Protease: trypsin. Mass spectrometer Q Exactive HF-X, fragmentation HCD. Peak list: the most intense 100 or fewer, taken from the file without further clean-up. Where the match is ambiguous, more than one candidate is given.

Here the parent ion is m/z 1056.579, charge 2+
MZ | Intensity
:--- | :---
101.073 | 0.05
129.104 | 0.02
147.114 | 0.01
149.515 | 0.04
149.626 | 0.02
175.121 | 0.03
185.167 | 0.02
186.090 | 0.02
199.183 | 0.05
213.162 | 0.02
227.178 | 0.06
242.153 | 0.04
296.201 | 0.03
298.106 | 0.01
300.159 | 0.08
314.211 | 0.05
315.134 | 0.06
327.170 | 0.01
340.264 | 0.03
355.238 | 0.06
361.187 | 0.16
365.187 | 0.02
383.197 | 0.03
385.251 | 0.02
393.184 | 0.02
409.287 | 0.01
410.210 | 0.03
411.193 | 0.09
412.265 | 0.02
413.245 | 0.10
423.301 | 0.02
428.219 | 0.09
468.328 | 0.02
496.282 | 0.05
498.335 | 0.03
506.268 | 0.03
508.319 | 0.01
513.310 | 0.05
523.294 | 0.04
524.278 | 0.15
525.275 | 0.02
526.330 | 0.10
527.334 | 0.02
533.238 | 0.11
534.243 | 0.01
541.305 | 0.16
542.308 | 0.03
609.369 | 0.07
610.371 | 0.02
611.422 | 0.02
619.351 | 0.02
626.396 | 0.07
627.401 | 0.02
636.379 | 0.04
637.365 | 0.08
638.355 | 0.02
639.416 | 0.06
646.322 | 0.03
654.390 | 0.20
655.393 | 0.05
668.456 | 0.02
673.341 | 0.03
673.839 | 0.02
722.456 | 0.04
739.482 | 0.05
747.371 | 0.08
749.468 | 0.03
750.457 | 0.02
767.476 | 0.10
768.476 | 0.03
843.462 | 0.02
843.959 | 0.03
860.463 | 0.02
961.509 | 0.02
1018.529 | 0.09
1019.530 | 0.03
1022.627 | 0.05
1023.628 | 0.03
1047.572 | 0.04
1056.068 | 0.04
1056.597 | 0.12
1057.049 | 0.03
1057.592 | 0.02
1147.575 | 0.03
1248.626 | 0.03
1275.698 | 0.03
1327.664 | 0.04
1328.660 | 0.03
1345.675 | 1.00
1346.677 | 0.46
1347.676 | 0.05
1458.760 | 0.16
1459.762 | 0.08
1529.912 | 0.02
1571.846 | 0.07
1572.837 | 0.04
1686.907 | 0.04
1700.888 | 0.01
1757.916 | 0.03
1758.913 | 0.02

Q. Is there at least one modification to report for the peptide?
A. None to report.

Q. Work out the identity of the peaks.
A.
175.121,y1
361.187,y3
533.238,y5
646.322,y6
747.371,y7
860.463,y8
961.509,y9
1018.529,y10
1147.575,y11
1248.626,y12
1345.675,y13
673.341,y13++
1458.760,y14
1571.846,y15
1700.888,y16
1757.916,y17
227.178,b2
355.238,b3
541.305,b5
654.390,b6
767.476,b7
1327.664,y13-H2O
523.294,b5-H2O
524.278,b5-NH3
636.379,b6-H2O
637.365,b6-NH3
749.468,b7-H2O
199.183,a2
513.310,a5
626.396,a6
739.482,a7
1047.572,precursor-H2O++
186.090,internal-QG
242.153,internal-LQ
300.159,internal-GEL
315.134,internal-QGE
385.251,internal-ITIG
413.245,internal-GELL
428.219,internal-LQGE
101.073,immonium Q
534.243,y5 iso1
542.308,b5 iso1
627.401,a6 iso1
655.393,b6 iso1
673.839,y13++ iso1
768.476,b7 iso1
1019.530,y10 iso1
1328.660,y13-H2O iso1
1346.677,y13 iso1
1347.676,y13 iso2
1459.762,y14 iso1
1572.837,y15 iso1
1758.913,y17 iso1

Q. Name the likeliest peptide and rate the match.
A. LLQGELLPTEGTITIGDGER (prob. 0.99)

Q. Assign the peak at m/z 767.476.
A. The ion at m/z 767.476 is b7, corresponding to the first 7 residues (LLQGELL), charge 1+.

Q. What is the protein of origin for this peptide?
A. ATP-binding cassette domain-containing protein (KII88_06350, A0AB35G047, Leuconostoc gelidum), residues 46 to 65; the same sequence is also encoded elsewhere (other genes: 1).

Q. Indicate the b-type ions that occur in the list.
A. b2, b3, b5, b6 and b7.